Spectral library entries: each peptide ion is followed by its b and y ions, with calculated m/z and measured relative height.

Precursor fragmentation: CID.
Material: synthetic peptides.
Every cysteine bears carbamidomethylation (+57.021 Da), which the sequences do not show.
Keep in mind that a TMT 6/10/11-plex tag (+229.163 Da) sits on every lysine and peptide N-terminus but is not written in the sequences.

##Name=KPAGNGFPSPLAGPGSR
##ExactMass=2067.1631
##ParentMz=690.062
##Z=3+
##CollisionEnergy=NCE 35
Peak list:
mz 294.218 abund 435 <b1(2+)>
mz 377.714 abund 1305 <y8(2+)>
mz 378.263 abund 580 <b3(2+)>
mz 406.773 abund 145 <b4(2+)>
mz 416.225 abund 290 <y4>
mz 463.795 abund 870 <b5(2+)>
mz 469.756 abund 580 <y10(2+)>
mz 473.247 abund 1160 <y5>
mz 492.306 abund 3333 <b6(2+)>
mz 543.291 abund 580 <y11(2+)>
mz 544.284 abund 1449 <y6>
mz 565.840 abund 10000 <b7(2+)>
mz 571.801 abund 290 <y12(2+)>
mz 587.428 abund 1449 <b1>
mz 614.366 abund 435 <b8(2+)>
mz 628.823 abund 580 <y13(2+)>
mz 657.368 abund 7246 <y7>
mz 706.409 abund 290 <b10(2+)>
mz 741.378 abund 580 <y16(2+)>
mz 754.421 abund 2029 <y8>
mz 755.518 abund 870 <b3>
mz 762.951 abund 580 <b11(2+)>
mz 798.469 abund 1160 <b12(2+)>
mz 812.539 abund 145 <b4>
mz 826.980 abund 435 <b13(2+)>
mz 841.453 abund 1014 <y9>
mz 875.506 abund 145 <b14(2+)>
mz 904.017 abund 290 <b15(2+)>
mz 926.582 abund 290 <b5>
mz 938.505 abund 6958 <y10>
mz 947.533 abund 1305 <b16(2+)>
mz 983.604 abund 290 <b6>
mz 1085.574 abund 145 <y11>
mz 1130.672 abund 1160 <b7>
mz 1142.595 abund 290 <y12>
mz 1314.757 abund 145 <b9>
mz 1481.750 abund 435 <y16>
END

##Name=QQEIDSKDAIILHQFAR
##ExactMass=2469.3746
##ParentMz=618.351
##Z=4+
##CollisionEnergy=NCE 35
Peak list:
mz 329.675 abund 1666 <y5(2+)>
mz 358.229 abund 714 <b1>
mz 386.217 abund 476 <y6(2+)>
mz 393.224 abund 952 <y3>
mz 442.759 abund 952 <y7(2+)>
mz 486.287 abund 1190 <b2>
mz 499.301 abund 476 <y8(2+)>
mz 521.283 abund 3333 <y4>
mz 534.819 abund 714 <y9(2+)>
mz 543.321 abund 3096 <y12(3+)>
mz 592.333 abund 476 <y10(2+)>
mz 644.369 abund 476 <b7(2+)>
mz 650.707 abund 1428 <b13(3+)>
mz 658.342 abund 6191 <y5>
mz 662.372 abund 476 <y15(3+)>
mz 693.393 abund 2380 <b14(3+)>
mz 701.883 abund 5479 <b8(2+)>
mz 705.058 abund 476 <y16(3+)>
mz 728.414 abund 714 <b4>
mz 737.401 abund 6665 <b9(2+)>
mz 742.416 abund 714 <b15(3+)>
mz 766.095 abund 1428 <b16(3+)>
mz 771.426 abund 3572 <y6>
mz 793.943 abund 10000 <b10(2+)>
mz 814.478 abund 238 <y12(2+)>
mz 843.441 abund 1666 <b5>
mz 850.485 abund 6904 <b11(2+)>
mz 871.991 abund 476 <y13(2+)>
mz 884.510 abund 1904 <y7>
mz 907.027 abund 4048 <b12(2+)>
mz 997.594 abund 238 <y8>
END

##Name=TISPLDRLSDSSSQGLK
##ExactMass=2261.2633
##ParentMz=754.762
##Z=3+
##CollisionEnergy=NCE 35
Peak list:
mz 331.218 abund 400 <b1>
mz 376.276 abund 700 <y1>
mz 444.302 abund 300 <b2>
mz 489.360 abund 200 <y2>
mz 506.803 abund 500 <b7(2+)>
mz 531.334 abund 700 <b3>
mz 546.381 abund 800 <y3>
mz 606.861 abund 200 <b9(2+)>
mz 628.387 abund 200 <b4>
mz 664.375 abund 10000 <b10(2+)>
mz 674.440 abund 400 <y4>
mz 703.894 abund 3501 <y11(2+)>
mz 707.891 abund 300 <b11(2+)>
mz 741.471 abund 500 <b5>
mz 761.472 abund 300 <y5>
mz 794.923 abund 100 <b13(2+)>
mz 848.504 abund 300 <y6>
mz 856.498 abund 1500 <b6>
mz 858.952 abund 500 <b14(2+)>
mz 866.476 abund 400 <y14(2+)>
mz 887.463 abund 500 <b15(2+)>
mz 909.992 abund 1000 <y15(2+)>
mz 935.536 abund 4099 <y7>
mz 944.005 abund 300 <b16(2+)>
mz 966.534 abund 1000 <y16(2+)>
mz 1050.563 abund 200 <y8>
mz 1137.595 abund 200 <y9>
mz 1250.679 abund 200 <y10>
mz 1327.742 abund 200 <b10>
END

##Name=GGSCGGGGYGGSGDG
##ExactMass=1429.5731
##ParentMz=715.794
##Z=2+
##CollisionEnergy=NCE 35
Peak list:
mz 248.088 abund 300 <y3>
mz 287.192 abund 100 <b1>
mz 335.120 abund 600 <y4>
mz 344.213 abund 400 <b2>
mz 392.141 abund 1300 <y5>
mz 431.245 abund 1899 <b3>
mz 449.163 abund 4399 <y6>
mz 591.276 abund 2000 <b4>
mz 612.226 abund 4900 <y7>
mz 648.297 abund 1400 <b5>
mz 669.247 abund 4600 <y8>
mz 705.319 abund 600 <b6>
mz 726.269 abund 500 <y9>
mz 762.340 abund 1200 <b7>
mz 783.290 abund 800 <y10>
mz 819.362 abund 1801 <b8>
mz 840.312 abund 1600 <y11>
mz 982.425 abund 10000 <b9>
mz 1000.343 abund 600 <y12>
mz 1039.446 abund 3201 <b10>
mz 1087.375 abund 100 <y13>
mz 1096.468 abund 1500 <b11>
mz 1183.500 abund 1100 <b12>
END

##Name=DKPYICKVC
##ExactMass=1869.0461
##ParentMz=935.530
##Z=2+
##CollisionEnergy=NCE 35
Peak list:
mz 345.197 abund 1600 <b1>
mz 536.280 abund 100 <y6(2+)>
mz 584.806 abund 100 <y7(2+)>
mz 618.347 abund 300 <b6(2+)>
mz 635.375 abund 400 <y3>
mz 702.455 abund 1700 <b2>
mz 763.435 abund 10000 <y8(2+)>
mz 795.405 abund 1300 <y4>
mz 796.976 abund 5698 <b7(2+)>
mz 799.508 abund 1100 <b3>
mz 846.510 abund 6299 <b8(2+)>
mz 908.490 abund 4199 <y5>
mz 962.571 abund 600 <b4>
mz 1071.553 abund 800 <y6>
mz 1075.655 abund 900 <b5>
mz 1168.606 abund 3101 <y7>
mz 1235.686 abund 400 <b6>
mz 1525.864 abund 1100 <y8>
END

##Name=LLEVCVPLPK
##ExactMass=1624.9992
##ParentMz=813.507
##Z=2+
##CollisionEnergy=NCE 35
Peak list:
mz 343.254 abund 1400 <b1>
mz 376.276 abund 800 <y1>
mz 456.338 abund 1400 <b2>
mz 473.328 abund 8799 <y2>
mz 585.381 abund 4500 <b3>
mz 586.413 abund 1400 <y3>
mz 683.465 abund 10000 <y4>
mz 684.449 abund 5601 <b4>
mz 782.534 abund 1700 <y5>
mz 844.480 abund 4900 <b5>
mz 942.564 abund 2700 <y6>
mz 943.548 abund 7998 <b6>
mz 1040.601 abund 500 <b7>
mz 1041.633 abund 2100 <y7>
mz 1153.685 abund 2800 <b8>
mz 1170.675 abund 1100 <y8>
mz 1283.760 abund 1000 <y9>
END

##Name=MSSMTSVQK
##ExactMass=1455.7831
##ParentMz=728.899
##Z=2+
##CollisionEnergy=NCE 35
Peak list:
mz 361.211 abund 3301 <b1>
mz 376.276 abund 6099 <y1>
mz 448.243 abund 3101 <b2>
mz 504.334 abund 7100 <y2>
mz 505.281 abund 900 <y7(2+)>
mz 535.275 abund 3000 <b3>
mz 548.797 abund 100 <y8(2+)>
mz 603.403 abund 3301 <y3>
mz 666.315 abund 6099 <b4>
mz 690.435 abund 5200 <y4>
mz 767.363 abund 3899 <b5>
mz 791.482 abund 6099 <y5>
mz 854.395 abund 3799 <b6>
mz 922.523 abund 4500 <y6>
mz 953.463 abund 3999 <b7>
mz 1009.555 abund 4800 <y7>
mz 1081.522 abund 5801 <b8>
mz 1096.587 abund 10000 <y8>
END

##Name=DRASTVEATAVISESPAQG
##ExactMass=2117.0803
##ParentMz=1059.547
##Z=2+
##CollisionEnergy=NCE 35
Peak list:
mz 345.197 abund 1100 <b1>
mz 372.188 abund 2900 <y4>
mz 459.220 abund 2200 <y5>
mz 501.298 abund 500 <b2>
mz 572.335 abund 800 <b3>
mz 580.809 abund 1200 <b9(2+)>
mz 588.262 abund 300 <y6>
mz 616.328 abund 3799 <b10(2+)>
mz 659.367 abund 700 <b4>
mz 665.862 abund 3101 <b11(2+)>
mz 675.294 abund 1300 <y7>
mz 722.404 abund 3401 <b12(2+)>
mz 760.415 abund 600 <b5>
mz 765.920 abund 800 <b13(2+)>
mz 788.378 abund 1801 <y8>
mz 830.441 abund 4500 <b14(2+)>
mz 859.484 abund 2500 <b6>
mz 873.957 abund 3201 <b15(2+)>
mz 887.447 abund 1300 <y9>
mz 922.484 abund 400 <b16(2+)>
mz 958.002 abund 2900 <b17(2+)>
mz 958.484 abund 4600 <y10>
mz 988.526 abund 5200 <b7>
mz 1022.031 abund 10000 <b18(2+)>
mz 1059.532 abund 200 <y11>
mz 1130.569 abund 300 <y12>
mz 1160.611 abund 1801 <b9>
mz 1231.648 abund 3401 <b10>
mz 1259.611 abund 200 <y13>
mz 1330.716 abund 7100 <b11>
mz 1358.680 abund 100 <y14>
mz 1443.800 abund 7598 <b12>
mz 1530.833 abund 1100 <b13>
mz 1546.760 abund 100 <y16>
mz 1617.797 abund 200 <y17>
mz 1659.875 abund 2800 <b14>
mz 1746.907 abund 3201 <b15>
mz 1773.898 abund 800 <y18>
mz 1914.997 abund 200 <b17>
END

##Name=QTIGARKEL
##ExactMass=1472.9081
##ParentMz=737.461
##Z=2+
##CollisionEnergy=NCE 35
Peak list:
mz 358.229 abund 1500 <b1>
mz 428.764 abund 200 <b6(2+)>
mz 451.785 abund 200 <y6(2+)>
mz 459.276 abund 1100 <b2>
mz 508.327 abund 500 <y7(2+)>
mz 558.851 abund 700 <y8(2+)>
mz 572.361 abund 1000 <b3>
mz 607.393 abund 2400 <b7(2+)>
mz 618.402 abund 1400 <y3>
mz 629.382 abund 600 <b4>
mz 671.914 abund 10000 <b8(2+)>
mz 700.419 abund 500 <b5>
mz 774.503 abund 400 <y4>
mz 845.541 abund 300 <y5>
mz 856.520 abund 800 <b6>
mz 902.562 abund 1899 <y6>
mz 1015.646 abund 900 <y7>
mz 1116.694 abund 1801 <y8>
END

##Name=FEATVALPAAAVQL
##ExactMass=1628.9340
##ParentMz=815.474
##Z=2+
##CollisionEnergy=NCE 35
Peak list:
mz 260.160 abund 400 <y2>
mz 359.229 abund 400 <y3>
mz 430.266 abund 200 <y4>
mz 501.303 abund 200 <y5>
mz 577.318 abund 100 <b3>
mz 669.393 abund 6499 <y7>
mz 678.366 abund 200 <b4>
mz 777.434 abund 1000 <b5>
mz 782.477 abund 900 <y8>
mz 848.472 abund 1300 <b6>
mz 853.514 abund 600 <y9>
mz 961.556 abund 10000 <b7>
mz 1053.630 abund 100 <y11>
mz 1129.646 abund 400 <b9>
mz 1200.683 abund 600 <b10>
mz 1271.720 abund 900 <b11>
mz 1370.788 abund 1899 <b12>
END

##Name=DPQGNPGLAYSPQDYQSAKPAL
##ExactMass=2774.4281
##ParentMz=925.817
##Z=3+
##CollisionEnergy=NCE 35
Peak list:
mz 300.192 abund 500 <y3>
mz 345.197 abund 500 <b1>
mz 570.308 abund 200 <b3>
mz 627.330 abund 200 <b4>
mz 657.450 abund 600 <y4>
mz 675.367 abund 200 <y10(2+)>
mz 723.893 abund 500 <y11(2+)>
mz 728.487 abund 300 <y5>
mz 741.373 abund 1000 <b5>
mz 767.409 abund 700 <y12(2+)>
mz 815.519 abund 500 <y6>
mz 838.426 abund 700 <b6>
mz 848.941 abund 400 <y13(2+)>
mz 884.459 abund 600 <y14(2+)>
mz 895.447 abund 400 <b7>
mz 943.577 abund 300 <y7>
mz 969.512 abund 100 <y16(2+)>
mz 1008.531 abund 500 <b8>
mz 1018.039 abund 200 <y17(2+)>
mz 1079.568 abund 500 <b9>
mz 1106.641 abund 200 <y8>
mz 1216.126 abund 300 <y21(2+)>
mz 1221.668 abund 100 <y9>
mz 1238.629 abund 10000 <b19(2+)>
mz 1242.632 abund 800 <b10>
mz 1329.664 abund 600 <b11>
mz 1446.779 abund 200 <y11>
mz 1533.811 abund 100 <y12>
mz 1696.874 abund 100 <y13>
END